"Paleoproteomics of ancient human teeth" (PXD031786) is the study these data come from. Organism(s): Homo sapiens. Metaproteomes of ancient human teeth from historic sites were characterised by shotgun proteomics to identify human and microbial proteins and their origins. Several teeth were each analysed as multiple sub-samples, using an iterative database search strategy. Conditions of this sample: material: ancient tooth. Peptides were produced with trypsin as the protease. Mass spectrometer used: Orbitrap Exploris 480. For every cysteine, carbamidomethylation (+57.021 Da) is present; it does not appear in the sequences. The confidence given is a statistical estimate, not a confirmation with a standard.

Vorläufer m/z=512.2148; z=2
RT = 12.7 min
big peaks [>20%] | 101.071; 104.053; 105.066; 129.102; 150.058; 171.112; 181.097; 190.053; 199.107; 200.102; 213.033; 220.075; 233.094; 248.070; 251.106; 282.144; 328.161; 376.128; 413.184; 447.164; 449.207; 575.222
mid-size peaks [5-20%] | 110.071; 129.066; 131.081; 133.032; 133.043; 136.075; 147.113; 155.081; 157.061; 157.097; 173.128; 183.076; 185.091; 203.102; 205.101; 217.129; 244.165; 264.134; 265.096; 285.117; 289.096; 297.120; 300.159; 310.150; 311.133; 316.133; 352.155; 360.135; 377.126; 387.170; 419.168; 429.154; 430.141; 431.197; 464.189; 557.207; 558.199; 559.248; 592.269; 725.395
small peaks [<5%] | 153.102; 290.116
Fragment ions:
y1 +M 150.058
y2 +T 251.106
y3 +T 352.155
y4 +P 449.207
b2 +SC 248.070
b3 +Q 376.128
b4 +A 447.164
b5 +Q 575.222
y2-H2O 233.094
y4-H2O 431.197
y5-H2O 559.248
b4-H2O 429.154
b4-NH3 430.141
b5-H2O 557.207
b5-NH3 558.199
a2 220.075
a4 419.168
internal PT-CO 171.112
internal PT-H2O 181.097
internal TT-H2O 185.091
internal PT 199.107
internal QA 200.102
internal TT 203.102
internal CQ 289.096
internal QAQ 328.161
internal CQA 360.135
imm Q 101.071
imm M 104.053
imm C(cam) 133.043
Putative IDs:
#1 SCQAQPTTM	99%
Molecular formula: C39H66N12O16S2
Monoisotopic mass: 1022.4161 Da
Intensity explained: 64%
Bonds covered: 7 of 8
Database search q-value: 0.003
Source protein: Kappa-casein (CSN3, P02668)
Measured neutral mass: 1022.415 Da
Specificity: one end was not made by the enzyme
Stretches of unproven order: S1-C2